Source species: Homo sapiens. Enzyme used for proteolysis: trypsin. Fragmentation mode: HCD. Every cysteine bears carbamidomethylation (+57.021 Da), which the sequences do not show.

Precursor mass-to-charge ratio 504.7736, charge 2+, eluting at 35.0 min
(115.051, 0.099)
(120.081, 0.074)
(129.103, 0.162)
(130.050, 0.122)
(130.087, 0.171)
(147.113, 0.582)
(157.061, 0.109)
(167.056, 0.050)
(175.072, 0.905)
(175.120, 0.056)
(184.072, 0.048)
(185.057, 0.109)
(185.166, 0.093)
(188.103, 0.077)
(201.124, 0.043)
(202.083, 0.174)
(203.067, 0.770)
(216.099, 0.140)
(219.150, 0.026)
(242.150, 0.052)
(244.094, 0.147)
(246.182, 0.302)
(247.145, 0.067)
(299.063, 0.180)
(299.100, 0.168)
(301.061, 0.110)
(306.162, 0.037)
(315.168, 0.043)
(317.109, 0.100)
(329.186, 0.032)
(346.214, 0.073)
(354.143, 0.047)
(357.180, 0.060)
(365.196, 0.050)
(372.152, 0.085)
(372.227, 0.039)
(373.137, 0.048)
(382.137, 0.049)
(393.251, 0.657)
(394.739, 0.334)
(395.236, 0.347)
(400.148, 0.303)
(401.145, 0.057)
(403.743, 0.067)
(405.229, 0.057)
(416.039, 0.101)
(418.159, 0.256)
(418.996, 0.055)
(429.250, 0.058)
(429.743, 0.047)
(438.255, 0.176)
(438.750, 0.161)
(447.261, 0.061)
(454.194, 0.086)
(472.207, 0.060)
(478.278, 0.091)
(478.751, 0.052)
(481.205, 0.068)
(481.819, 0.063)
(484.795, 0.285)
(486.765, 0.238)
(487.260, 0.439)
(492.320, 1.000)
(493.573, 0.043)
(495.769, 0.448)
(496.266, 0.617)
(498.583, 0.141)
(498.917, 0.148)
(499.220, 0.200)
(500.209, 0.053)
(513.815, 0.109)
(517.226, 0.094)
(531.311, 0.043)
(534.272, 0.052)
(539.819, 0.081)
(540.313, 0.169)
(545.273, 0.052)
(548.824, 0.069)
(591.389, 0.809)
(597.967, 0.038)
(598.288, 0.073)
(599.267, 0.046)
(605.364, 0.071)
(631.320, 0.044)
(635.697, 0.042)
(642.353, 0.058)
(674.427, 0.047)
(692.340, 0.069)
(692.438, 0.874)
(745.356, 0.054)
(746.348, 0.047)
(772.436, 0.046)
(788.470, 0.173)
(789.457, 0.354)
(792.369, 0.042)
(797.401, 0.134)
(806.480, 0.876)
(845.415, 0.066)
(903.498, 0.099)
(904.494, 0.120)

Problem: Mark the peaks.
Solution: imm F (120.081), y1-18 (129.103), y1-17 (130.087), y1 (147.113), a2 (175.072), internal SN-18 (184.072), b2-18 (185.057), internal NT-28 (188.103), internal TV (201.124), internal SN (202.083), b2 (203.067), internal NT (216.099), internal VF-28 (219.150), y2 (246.182), internal VF (247.145), b3-18 (299.100), internal NTV (315.168), b3 (317.109), internal VVF (346.214), y3 (393.251), y7-18^2 (394.739), b4-18 (400.148), y7^2 (403.743), b4 (418.159), y8-18^2 (438.255), y8-17^2 (438.750), y8^2 (447.261), y4 (492.320), precursor-18^2 (495.769), b5-18 (499.220), b5 (517.226), y5 (591.389), b6-18 (598.288), b6-17 (599.267), y6-18 (674.427), y6 (692.438), b7-18 (745.356), y7-18 (788.470), y7-17 (789.457), y7 (806.480), b8-17 (845.415)

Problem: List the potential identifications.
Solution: N[Deamidated]SNTVVFVK - 99%